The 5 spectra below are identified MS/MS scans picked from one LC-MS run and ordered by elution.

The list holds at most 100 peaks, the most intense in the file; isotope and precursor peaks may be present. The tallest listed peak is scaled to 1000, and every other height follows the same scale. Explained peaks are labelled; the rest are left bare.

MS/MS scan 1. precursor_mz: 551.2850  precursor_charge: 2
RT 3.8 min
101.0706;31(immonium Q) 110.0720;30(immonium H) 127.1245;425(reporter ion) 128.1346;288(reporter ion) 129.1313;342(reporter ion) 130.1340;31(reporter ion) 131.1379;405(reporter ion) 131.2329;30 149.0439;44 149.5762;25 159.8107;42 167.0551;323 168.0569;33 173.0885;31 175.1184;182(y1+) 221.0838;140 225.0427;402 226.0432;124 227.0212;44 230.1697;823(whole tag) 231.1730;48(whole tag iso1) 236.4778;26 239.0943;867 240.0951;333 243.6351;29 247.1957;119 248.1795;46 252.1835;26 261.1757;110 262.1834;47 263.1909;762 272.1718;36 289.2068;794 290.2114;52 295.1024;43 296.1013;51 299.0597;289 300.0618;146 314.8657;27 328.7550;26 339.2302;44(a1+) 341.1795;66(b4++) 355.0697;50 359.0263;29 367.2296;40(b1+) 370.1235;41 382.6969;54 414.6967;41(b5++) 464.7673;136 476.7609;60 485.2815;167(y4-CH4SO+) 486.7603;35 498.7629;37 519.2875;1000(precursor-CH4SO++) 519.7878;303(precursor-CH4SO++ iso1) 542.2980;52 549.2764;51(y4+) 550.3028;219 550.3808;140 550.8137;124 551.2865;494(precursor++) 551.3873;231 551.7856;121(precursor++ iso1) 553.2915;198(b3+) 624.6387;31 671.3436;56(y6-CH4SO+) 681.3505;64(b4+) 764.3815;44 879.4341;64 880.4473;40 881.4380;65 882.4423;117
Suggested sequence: (+229.16)-HADQM(+15.99)VR
How sure: 90%

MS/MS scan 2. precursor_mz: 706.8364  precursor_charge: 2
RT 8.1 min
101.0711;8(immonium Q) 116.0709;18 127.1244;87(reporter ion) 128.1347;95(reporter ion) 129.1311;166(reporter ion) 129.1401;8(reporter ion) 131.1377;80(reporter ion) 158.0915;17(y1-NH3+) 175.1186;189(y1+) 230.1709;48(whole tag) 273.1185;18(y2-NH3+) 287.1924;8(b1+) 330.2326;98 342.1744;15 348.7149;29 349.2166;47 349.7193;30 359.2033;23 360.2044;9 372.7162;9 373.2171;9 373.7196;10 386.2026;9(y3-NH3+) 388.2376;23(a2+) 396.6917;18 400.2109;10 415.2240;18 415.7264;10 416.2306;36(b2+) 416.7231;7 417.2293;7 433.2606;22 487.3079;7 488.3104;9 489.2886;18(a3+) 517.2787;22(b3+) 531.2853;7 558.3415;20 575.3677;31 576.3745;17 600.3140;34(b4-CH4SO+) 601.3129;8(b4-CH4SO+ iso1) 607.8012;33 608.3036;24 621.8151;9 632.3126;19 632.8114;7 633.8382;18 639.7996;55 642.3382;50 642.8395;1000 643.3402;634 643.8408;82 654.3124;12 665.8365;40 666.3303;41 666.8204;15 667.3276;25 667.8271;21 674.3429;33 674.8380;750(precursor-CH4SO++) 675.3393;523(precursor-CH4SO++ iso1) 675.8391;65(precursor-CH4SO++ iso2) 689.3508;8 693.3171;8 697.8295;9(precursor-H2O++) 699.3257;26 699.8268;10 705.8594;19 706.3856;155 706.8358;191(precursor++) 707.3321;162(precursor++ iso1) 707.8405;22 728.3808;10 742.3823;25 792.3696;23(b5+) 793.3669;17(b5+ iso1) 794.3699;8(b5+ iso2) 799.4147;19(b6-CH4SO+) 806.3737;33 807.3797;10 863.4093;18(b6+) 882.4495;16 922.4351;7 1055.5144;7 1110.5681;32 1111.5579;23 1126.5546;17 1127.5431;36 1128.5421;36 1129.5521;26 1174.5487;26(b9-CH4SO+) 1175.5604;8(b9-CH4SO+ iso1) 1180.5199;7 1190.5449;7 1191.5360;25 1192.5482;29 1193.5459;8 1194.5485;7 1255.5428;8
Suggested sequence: (+229.16)-GETM(+15.99)QAM(+15.99)LDR
How sure: 90%

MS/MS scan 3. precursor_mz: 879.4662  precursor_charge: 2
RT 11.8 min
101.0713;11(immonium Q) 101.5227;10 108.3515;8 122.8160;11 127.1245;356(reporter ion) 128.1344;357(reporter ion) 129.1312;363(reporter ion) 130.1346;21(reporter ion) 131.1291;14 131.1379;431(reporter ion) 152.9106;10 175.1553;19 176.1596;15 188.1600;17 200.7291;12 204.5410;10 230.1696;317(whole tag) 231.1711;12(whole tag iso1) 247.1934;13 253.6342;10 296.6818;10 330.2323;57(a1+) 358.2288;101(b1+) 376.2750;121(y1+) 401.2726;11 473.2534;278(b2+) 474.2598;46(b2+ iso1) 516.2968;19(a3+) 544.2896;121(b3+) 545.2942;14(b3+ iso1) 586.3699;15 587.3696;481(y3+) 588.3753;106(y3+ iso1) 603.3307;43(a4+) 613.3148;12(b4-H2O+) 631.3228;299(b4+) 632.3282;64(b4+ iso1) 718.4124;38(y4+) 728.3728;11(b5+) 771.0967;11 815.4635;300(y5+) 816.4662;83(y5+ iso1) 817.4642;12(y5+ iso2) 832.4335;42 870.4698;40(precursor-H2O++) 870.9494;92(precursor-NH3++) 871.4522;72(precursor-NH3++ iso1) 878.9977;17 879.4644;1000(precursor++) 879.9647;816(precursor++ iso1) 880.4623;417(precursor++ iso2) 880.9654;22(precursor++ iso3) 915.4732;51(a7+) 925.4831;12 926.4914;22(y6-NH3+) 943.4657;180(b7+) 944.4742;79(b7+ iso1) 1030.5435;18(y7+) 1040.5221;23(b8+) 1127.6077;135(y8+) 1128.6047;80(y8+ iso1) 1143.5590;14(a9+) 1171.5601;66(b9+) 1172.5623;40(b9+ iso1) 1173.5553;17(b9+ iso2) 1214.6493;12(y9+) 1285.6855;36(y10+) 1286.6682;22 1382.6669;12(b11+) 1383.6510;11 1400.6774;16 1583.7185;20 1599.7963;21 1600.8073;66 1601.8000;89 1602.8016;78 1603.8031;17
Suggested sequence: (+229.16)-QDASPSQPMPNK(+229.16)
How sure: 99%

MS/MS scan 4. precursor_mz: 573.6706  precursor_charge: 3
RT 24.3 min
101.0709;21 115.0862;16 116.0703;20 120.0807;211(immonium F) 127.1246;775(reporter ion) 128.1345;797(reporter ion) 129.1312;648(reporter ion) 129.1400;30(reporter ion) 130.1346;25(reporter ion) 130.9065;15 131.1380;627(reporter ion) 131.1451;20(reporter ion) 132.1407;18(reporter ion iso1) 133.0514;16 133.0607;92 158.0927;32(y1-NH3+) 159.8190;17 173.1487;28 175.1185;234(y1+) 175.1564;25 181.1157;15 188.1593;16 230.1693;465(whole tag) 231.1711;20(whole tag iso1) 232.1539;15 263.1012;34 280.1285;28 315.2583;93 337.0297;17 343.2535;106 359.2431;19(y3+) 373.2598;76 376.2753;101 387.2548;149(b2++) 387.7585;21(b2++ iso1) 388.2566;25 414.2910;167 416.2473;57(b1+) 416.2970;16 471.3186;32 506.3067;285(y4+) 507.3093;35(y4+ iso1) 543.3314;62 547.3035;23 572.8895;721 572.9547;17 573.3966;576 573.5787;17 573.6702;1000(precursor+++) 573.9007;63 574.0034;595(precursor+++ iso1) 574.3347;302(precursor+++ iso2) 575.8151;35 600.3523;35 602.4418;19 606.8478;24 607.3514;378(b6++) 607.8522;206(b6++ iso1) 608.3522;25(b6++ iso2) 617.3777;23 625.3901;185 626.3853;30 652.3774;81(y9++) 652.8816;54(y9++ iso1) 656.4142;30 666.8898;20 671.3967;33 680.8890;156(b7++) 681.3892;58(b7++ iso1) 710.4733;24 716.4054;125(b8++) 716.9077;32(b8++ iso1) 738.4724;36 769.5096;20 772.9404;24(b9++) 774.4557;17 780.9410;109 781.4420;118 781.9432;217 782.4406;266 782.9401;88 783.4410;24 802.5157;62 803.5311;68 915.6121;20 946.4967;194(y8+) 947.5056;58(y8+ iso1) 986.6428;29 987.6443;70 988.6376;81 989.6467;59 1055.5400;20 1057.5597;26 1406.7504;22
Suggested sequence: (+229.16)-WK(+229.16)PVEDFAIR
How sure: 99%

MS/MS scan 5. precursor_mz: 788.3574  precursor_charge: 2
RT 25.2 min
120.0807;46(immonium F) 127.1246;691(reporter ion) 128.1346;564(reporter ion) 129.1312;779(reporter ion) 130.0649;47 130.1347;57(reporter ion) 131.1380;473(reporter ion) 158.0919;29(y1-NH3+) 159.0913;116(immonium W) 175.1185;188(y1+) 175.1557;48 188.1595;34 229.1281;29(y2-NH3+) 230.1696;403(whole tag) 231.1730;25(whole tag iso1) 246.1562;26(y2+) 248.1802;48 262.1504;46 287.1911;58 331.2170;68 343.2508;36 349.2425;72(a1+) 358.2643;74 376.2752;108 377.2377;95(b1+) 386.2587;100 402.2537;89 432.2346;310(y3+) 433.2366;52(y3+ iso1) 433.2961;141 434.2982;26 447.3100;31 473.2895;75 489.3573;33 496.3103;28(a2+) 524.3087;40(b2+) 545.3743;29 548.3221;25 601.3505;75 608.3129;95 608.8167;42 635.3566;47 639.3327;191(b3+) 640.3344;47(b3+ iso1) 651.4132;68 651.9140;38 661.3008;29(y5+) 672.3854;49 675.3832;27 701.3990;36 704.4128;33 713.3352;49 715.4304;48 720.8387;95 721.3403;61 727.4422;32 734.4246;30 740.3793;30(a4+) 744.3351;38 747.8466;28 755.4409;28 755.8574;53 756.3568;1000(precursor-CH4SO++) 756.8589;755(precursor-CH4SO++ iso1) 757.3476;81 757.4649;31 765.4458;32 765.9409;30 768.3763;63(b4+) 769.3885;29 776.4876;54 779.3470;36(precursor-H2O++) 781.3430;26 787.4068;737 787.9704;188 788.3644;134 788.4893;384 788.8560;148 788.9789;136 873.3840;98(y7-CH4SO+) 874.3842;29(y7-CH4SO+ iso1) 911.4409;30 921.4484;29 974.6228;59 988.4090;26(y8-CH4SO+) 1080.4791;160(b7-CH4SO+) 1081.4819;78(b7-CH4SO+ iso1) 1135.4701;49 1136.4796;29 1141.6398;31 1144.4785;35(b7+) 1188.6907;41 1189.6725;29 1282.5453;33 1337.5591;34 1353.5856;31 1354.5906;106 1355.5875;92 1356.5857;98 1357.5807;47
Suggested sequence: (+229.16)-FFDEM(+15.99)NDWAR
How sure: 99%

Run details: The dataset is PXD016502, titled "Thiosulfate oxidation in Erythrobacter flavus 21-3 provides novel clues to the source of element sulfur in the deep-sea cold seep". Organism(s): Qipengyuania flava. Cells lysed in 8 M urea with sonication, reduced, alkylated and digested with trypsin; TMT labelled; high-pH reversed-phase fractionation into 18 fractions; nanoLC-MS/MS on a Q Exactive Plus with an EASY-nLC 1000. Experimental condition: strain: 21-3; genome: CP032228; material: cells; genotype: wild type; medium: 2216E marine broth in artificial seawater. The digestion used trypsin. Precursors were fragmented using HCD; instrument: Q Exactive Plus.